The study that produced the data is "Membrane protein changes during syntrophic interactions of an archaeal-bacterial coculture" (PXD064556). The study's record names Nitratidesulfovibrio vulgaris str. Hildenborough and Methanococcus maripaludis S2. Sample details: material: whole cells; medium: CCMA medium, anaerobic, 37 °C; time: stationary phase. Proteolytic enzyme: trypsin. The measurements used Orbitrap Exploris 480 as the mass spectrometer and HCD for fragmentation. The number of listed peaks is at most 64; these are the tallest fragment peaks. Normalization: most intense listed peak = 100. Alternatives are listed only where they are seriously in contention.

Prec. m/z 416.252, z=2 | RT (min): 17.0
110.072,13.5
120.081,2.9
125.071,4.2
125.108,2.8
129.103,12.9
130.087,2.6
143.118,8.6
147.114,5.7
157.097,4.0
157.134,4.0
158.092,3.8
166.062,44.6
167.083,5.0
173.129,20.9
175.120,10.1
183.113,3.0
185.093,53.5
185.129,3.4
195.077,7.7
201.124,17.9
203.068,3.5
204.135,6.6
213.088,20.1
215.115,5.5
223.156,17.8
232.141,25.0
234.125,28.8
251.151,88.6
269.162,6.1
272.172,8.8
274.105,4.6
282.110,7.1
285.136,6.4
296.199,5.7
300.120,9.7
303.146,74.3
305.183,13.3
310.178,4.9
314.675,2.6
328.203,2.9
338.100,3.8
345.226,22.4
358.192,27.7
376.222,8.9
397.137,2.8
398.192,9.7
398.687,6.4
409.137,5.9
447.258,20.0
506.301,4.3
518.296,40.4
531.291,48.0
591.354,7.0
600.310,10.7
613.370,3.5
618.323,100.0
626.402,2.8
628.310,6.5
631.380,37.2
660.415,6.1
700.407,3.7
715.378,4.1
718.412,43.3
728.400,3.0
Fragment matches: {"147.114": "y1", "204.135": "y2", "305.183": "y3", "376.222": "y4", "447.258": "y5", "518.296": "y6", "631.380": "y7", "718.412": "y8", "201.124": "b2", "129.103": "y1-H2O", "130.087": "y1-NH3", "613.370": "y7-H2O", "700.407": "y8-H2O", "183.113": "b2-H2O", "296.199": "b3-H2O", "173.129": "a2"}
Putative peptide: LSLAAATGK 0.99
Modifications: none
Elemental formula: C36H66N10O12
Monoisotopic mass: 830.4862 Da
Source protein: DUF748 domain-containing protein (DVU_0961, Q72DG8)
Location: 1336-1344
Measured neutral mass: 830.489 Da
Residues whose order the peaks leave open: none